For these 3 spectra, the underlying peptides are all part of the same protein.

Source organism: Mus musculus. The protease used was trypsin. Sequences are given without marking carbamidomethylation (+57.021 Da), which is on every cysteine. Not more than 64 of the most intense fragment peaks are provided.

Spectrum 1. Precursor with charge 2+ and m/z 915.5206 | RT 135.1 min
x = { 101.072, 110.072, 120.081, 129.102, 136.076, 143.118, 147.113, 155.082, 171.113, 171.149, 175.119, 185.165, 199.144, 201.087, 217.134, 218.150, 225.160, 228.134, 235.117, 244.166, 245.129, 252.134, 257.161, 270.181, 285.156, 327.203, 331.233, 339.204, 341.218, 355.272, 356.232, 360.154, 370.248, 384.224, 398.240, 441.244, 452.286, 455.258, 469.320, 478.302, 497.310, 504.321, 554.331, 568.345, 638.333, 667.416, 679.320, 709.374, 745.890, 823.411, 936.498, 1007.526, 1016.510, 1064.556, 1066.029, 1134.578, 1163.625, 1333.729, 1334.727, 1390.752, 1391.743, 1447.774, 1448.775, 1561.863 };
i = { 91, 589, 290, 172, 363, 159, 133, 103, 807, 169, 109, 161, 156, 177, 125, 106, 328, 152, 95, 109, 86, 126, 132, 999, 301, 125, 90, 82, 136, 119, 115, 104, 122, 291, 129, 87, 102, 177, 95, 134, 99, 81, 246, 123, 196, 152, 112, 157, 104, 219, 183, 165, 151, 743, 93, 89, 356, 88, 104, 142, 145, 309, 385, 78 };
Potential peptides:
1) VAVIGGGLVGALNACFLAK (firm, 99%)
Fragment matches:
| m/z | ion |
|---|---|
| 270.181 | b3 |
| 171.113 | b2 |
| 1064.556 | y10 |
| 1448.775 | y15 iso1 |
| 1163.625 | y11 |
| 1447.774 | y15 |
| 285.156 | internal IGGG |
| 120.081 | imm F |
| 554.331 | b7 |
| 823.411 | y7 |
| 638.333 | y5 |
| 936.498 | y8 |
| 129.102 | y1-H2O |
| 1007.526 | y9 |
| 143.118 | a2 |
| 709.374 | y6 |
| 667.416 | b8 |
| 228.134 | internal LN |
| 1391.743 | y14 iso1 |
| 1390.752 | y14 |
| 341.218 | internal AVIG |
| 478.302 | y4 |
| 147.113 | y1 |
| 327.203 | internal VIGG |
| 218.150 | y2 |
| 1334.727 | b15-H2O |
| 497.310 | b6 |
| 331.233 | y3 |
| 1333.729 | y13 |

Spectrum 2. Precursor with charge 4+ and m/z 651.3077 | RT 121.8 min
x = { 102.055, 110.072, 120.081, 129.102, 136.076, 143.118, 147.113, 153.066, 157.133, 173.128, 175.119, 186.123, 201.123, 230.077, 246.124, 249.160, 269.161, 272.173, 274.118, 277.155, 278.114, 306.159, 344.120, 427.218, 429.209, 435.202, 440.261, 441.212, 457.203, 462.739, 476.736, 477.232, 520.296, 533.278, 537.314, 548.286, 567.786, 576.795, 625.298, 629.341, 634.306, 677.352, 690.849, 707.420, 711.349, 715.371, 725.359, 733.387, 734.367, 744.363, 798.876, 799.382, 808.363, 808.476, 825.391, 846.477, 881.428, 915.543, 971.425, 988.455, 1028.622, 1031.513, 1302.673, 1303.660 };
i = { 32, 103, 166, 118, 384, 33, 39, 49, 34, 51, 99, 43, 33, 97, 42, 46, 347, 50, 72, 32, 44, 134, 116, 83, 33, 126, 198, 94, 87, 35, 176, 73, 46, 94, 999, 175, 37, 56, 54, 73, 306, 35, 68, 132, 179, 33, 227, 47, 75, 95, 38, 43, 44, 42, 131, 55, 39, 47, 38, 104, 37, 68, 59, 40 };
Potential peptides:
1) FRIPDDHAISDLSM[+15.9949]YNYIEMR (firm, 99%)
Fragment matches:
| m/z | ion |
|---|---|
| 136.076 | imm Y |
| 634.306 | b11++ |
| 725.359 | b13-H2O++ |
| 711.349 | y5 |
| 476.736 | b8++ |
| 548.286 | y4 |
| 120.081 | imm F |
| 306.159 | y2 |
| 825.391 | y6 |
| 435.202 | y3 |
| 988.455 | y7 |
| 110.072 | imm H |
| 175.119 | y1 |
| 744.363 | b6 |
| 441.212 | b7++ |
| 533.278 | b9++ |
| 734.367 | b13++ |
| 629.341 | b5 |
| 690.849 | b12++ |
| 576.795 | b10++ |
| 625.298 | b11-H2O++ |
| 173.128 | internal IS-CO |
| 249.160 | internal YI-CO |
| 808.363 | y6-NH3 |
| 278.114 | internal YN |
| 799.382 | b14-H2O++ iso1 |
| 881.428 | b7 |
| 971.425 | y7-NH3 |
| 798.876 | b14-H2O++ |
| 567.786 | b10-H2O++ |
| 201.123 | internal IS |
| 277.155 | internal YI |
| 102.055 | imm E |

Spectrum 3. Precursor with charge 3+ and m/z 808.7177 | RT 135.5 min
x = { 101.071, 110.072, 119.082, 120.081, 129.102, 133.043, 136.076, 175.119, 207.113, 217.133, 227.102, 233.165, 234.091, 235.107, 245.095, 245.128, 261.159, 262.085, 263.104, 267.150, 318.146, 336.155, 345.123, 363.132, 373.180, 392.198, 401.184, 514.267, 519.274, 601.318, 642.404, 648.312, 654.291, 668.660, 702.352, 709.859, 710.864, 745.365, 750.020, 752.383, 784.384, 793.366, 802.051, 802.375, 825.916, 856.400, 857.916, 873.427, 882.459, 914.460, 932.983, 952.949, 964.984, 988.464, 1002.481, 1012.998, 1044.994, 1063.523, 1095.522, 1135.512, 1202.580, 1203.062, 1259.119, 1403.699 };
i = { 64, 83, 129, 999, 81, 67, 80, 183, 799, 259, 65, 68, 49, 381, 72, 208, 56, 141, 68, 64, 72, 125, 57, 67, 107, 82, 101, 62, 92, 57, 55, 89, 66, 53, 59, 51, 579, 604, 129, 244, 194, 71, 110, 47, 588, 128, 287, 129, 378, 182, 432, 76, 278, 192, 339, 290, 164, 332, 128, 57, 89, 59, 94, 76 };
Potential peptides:
1) SFTCTLFM[+15.9949]PFEEFERLPTR (firm, 99%)
Fragment matches:
| m/z | ion |
|---|---|
| 120.081 | imm F |
| 207.113 | a2 |
| 825.916 | y13-CH4SO++ |
| 710.864 | y11++ |
| 932.983 | y15-CH4SO++ |
| 235.107 | b2 |
| 882.459 | y14-CH4SO++ |
| 1063.523 | y17-CH4SO++ |
| 1012.998 | y16-CH4SO++ |
| 857.916 | y13++ |
| 964.984 | y15++ |
| 217.133 | internal PF-CO |
| 752.383 | y12-CH4SO++ |
| 245.128 | internal PF |
| 784.384 | y12++ |
| 175.119 | y1 |
| 914.460 | y14++ |
| 1044.994 | y16++ |
| 262.085 | internal TC |
| 1095.522 | y17++ |
| 336.155 | b3 |
| 1403.699 | y11-NH3 |
| 245.095 | internal M[+15.9949]P |
| 318.146 | b3-H2O |
| 233.165 | internal LF-CO |
| 363.132 | internal TCT |
| 133.043 | imm C(cam) |
| 702.352 | y11-NH3++ |
| 345.123 | internal TCT-H2O |
| 261.159 | internal LF |
| 642.404 | y5 |
| 234.091 | internal TC-CO |

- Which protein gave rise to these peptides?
  Kynurenine 3-monooxygenase (Kmo, Q91WN4).

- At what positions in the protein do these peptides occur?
  VAVIGGGLVGALNACFLAK (11-29), SFTCTLFMPFEEFERLPTR (232-250), FRIPDDHAISDLSMYNYIEMR (348-368).

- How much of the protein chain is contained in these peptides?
  12% (59 of 479 residues).